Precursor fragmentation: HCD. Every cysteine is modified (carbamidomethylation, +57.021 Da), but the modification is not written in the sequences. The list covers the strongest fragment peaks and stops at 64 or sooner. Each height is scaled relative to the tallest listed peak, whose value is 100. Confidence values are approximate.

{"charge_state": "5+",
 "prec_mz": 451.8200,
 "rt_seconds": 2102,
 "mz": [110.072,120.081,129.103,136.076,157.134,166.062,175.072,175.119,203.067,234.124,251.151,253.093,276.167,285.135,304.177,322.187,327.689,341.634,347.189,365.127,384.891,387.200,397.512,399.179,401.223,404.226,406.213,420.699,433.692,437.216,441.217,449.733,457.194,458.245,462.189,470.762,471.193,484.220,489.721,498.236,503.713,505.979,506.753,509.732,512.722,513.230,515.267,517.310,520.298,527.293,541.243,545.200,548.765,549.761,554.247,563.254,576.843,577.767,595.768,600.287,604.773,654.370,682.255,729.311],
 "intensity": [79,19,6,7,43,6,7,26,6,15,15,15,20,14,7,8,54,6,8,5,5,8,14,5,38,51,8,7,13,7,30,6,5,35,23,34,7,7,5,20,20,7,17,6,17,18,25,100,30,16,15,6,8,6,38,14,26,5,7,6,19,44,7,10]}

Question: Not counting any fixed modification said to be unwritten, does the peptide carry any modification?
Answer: The answer is no.

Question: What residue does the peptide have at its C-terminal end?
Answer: R, that is, arginine.

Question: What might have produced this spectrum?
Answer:
1. AIHDYEHTGTTNNFHIQTR - confident, 99%

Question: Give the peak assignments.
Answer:
m/z 175.12: y1
m/z 276.17: y2
m/z 404.23: y3
m/z 517.31: y4
m/z 654.37: y5
m/z 327.69: y5++
m/z 401.22: y6++
m/z 458.25: y7++
m/z 515.27: y8++
m/z 322.19: b3
m/z 437.22: b4
m/z 433.69: b7++
m/z 484.22: b8++
m/z 563.25: b10++
m/z 387.20: y3-NH3
m/z 449.73: y7-NH3++
m/z 506.75: y8-NH3++
m/z 304.18: b3-H2O
m/z 554.25: b10-H2O++
m/z 604.77: b11-H2O++
m/z 157.13: a2
m/z 251.15: int(IH)
m/z 253.09: int(HD)
m/z 285.14: int(FH)
m/z 399.18: int(NFH)
m/z 545.20: int(HDYE)
m/z 110.07: H immonium
m/z 120.08: F immonium
m/z 136.08: Y immonium

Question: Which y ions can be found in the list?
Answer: y1, y2, y3, y4, y5, y6, y7 and y8.

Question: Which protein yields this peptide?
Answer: Dual specificity calcium/calmodulin-dependent 3',5'-cyclic nucleotide phosphodiesterase 1A (PDE1A, P54750), residues 257 to 275; the same sequence is also encoded elsewhere (other genes: 1).

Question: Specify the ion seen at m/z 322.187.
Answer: Ion: b3. m/z: 322.187. Corresponds to the first 3 residues (AIH), charge 1+.